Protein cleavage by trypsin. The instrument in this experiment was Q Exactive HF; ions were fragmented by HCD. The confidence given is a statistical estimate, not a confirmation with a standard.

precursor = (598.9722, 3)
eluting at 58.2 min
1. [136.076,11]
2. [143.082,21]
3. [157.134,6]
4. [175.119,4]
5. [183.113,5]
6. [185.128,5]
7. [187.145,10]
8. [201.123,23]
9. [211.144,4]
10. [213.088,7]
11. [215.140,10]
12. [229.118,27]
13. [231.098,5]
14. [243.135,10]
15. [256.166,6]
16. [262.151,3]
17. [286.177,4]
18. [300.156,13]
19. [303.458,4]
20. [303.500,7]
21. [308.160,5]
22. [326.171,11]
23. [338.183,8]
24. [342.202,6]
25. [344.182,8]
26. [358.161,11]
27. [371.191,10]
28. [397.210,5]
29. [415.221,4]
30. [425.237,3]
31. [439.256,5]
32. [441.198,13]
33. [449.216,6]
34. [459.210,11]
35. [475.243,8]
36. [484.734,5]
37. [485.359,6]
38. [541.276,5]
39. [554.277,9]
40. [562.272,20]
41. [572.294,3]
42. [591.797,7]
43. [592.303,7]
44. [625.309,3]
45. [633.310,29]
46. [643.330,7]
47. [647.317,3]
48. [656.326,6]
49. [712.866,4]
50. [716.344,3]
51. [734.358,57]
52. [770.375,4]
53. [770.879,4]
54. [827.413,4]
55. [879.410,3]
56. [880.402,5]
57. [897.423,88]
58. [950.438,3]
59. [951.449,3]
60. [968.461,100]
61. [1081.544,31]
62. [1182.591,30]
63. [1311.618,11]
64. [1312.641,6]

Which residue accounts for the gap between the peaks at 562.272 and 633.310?
Here the gap is 71.038, a match for alanine (A) with its residue mass of 71.037.

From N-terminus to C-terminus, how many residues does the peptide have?
Residues: 16.

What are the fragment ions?
| m/z | ion |
|---|---|
| 175.119 | y1 +R |
| 338.183 | y2 +Y |
| 475.243 | y3 +H |
| 562.272 | y4 +S |
| 633.310 | y5 +A |
| 734.358 | y6 +T |
| 897.423 | y7 +Y |
| 449.216 | y7++ |
| 968.461 | y8 +A |
| 484.734 | y8++ |
| 1081.544 | y9 +L |
| 541.276 | y9++ |
| 1182.591 | y10 +T |
| 591.797 | y10++ |
| 656.326 | y11++ +E |
| 712.866 | y12++ +L |
| 770.375 | y13++ +D |
| 143.082 | b2 +AA |
| 256.166 | b3 +L |
| 371.191 | b4 +D |
| 716.344 | y6-H2O |
| 879.410 | y7-H2O |
| 880.402 | y7-NH3 |
| 647.317 | y11-H2O++ |
| 157.134 | internal-AL-CO |
| 185.128 | internal-AL |
| 187.145 | internal-TL-CO |
| 201.123 | internal-LD-CO |
| 213.088 | internal-ET-H2O |
| 215.140 | internal-TL |
| 229.118 | internal-LD |
| 231.098 | internal-ET |
| 243.135 | internal-LE |
| 286.177 | internal-TLA |
| 300.156 | internal-ALD |
| 326.171 | internal-LET-H2O |
| 342.202 | internal-LDL |
| 344.182 | internal-LET |
| 358.161 | internal-DLE |
| 415.221 | internal-ETLA |
| 459.210 | internal-DLET |
| 136.076 | imm(Y) |
| 592.303 | y10++ iso1 |
| 770.879 | y13++ iso1 |

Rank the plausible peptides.
AALDLETLAYTASHYR - 99%

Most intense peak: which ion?
Identity of m/z 968.461: y8 - the last 8 residues (AYTASHYR), charge 1+.

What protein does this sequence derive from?
F-actin-capping protein subunit alpha (cpa, Q9W2N0), residues 120 to 135.

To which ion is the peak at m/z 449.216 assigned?
The peak at m/z 449.216 is y7++: the last 7 residues (YTASHYR), charge 2+.

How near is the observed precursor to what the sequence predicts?
The calculated m/z is 598.9722, so the error is 0.0 ppm.